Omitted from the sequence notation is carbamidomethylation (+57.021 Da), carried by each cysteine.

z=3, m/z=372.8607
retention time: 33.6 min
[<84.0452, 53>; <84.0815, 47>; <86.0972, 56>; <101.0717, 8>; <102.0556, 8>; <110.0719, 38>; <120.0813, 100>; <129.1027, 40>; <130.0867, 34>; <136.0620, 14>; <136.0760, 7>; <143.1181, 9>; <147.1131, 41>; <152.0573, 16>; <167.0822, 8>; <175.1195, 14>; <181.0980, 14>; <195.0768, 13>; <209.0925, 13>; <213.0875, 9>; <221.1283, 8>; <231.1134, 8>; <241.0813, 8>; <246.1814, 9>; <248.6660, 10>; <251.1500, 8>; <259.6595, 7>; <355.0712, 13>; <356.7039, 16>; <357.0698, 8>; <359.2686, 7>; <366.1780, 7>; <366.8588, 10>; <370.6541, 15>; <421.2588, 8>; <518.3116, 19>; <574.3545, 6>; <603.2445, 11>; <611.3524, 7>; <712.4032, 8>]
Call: QEFTDHLVK 99%
Mods: none; Elemental formula: C50H77N13O16; Theoretical neutral mass: 1115.5611 Da; Matched intensity: 74%; Backbone bonds with an ion: 6 of 8; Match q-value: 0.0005; Protein's organism: Homo sapiens; Neutral mass: 1115.560 Da; Peptide ends: one end was not made by the enzyme
Assignments: E-H2O immonium (84.0452), K-NH3 immonium (84.0815), L/I immonium (86.0972), a1 (101.0717), E immonium (102.0556), H immonium (110.0719), F immonium (120.0813), y1-H2O (129.1027), y1-NH3 (130.0867), y1 (147.1131), b2-NH3 (241.0813), y2 (246.1814), y4^2 (248.6660), HL internal (251.1500), y6^2 (356.7039), y3 (359.2686), DHL internal (366.1780), precursor-H2O^3 (366.8588), b6-H2O^2 (370.6541), b5-H2O (603.2445), y5 (611.3524), y6 (712.4032)

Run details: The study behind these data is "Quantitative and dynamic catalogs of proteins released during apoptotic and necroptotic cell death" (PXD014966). The sample was sourced from Homo sapiens. The study maps proteins released by human myeloid cells undergoing TNF-induced apoptosis or necroptosis using label-free proteomics in time-course experiments. These runs are total proteomes of cells treated with vehicle, a caspase inhibitor, or TNF plus a SMAC mimetic for 1 to 7 hours. Experimental condition: treatment: vehicle (DMSO); time: 7 h; method: label-free. Proteolysis: trypsin. Peptide fragmentation: HCD.